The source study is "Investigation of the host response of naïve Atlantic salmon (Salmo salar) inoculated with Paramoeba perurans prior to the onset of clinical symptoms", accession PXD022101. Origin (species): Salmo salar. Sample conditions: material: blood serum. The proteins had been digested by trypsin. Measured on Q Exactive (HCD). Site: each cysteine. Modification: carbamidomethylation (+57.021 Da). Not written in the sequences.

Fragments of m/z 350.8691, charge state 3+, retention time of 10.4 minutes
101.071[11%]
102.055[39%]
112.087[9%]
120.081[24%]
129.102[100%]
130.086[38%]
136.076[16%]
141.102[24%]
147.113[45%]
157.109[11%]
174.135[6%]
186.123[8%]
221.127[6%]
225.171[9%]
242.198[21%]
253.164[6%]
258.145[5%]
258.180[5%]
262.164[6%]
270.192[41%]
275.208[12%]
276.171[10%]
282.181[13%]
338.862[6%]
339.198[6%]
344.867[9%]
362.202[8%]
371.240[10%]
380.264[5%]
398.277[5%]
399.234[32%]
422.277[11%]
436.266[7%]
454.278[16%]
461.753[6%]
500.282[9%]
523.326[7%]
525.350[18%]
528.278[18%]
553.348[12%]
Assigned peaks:
y(1) +K: 147.113
y(2) +K: 275.208
y(3) +F: 422.277
y(4) +T: 523.326
y(4)(2+): 262.164
b(2) +RI: 270.192
b(3) +E: 399.234
b(4) +E: 528.278
y(1)-H2O: 129.102
y(1)-NH3: 130.086
y(2)-NH3: 258.180
b(2)-NH3: 253.164
a(2): 242.198
a(3): 371.240
a(4): 500.282
prec-H2O(3+): 344.867
int(FK): 276.171
imm(E): 102.055
imm(R-NH3): 112.087
imm(F): 120.081
Candidate: RIEETFKK
Confidence: firm, 99%
Also possible: none found
Elemental formula: C47H79N13O14
Mass error: -1.4 ppm
Backbone bonds with an ion: 6 of 7
Precursor neutral mass: 1049.585 Da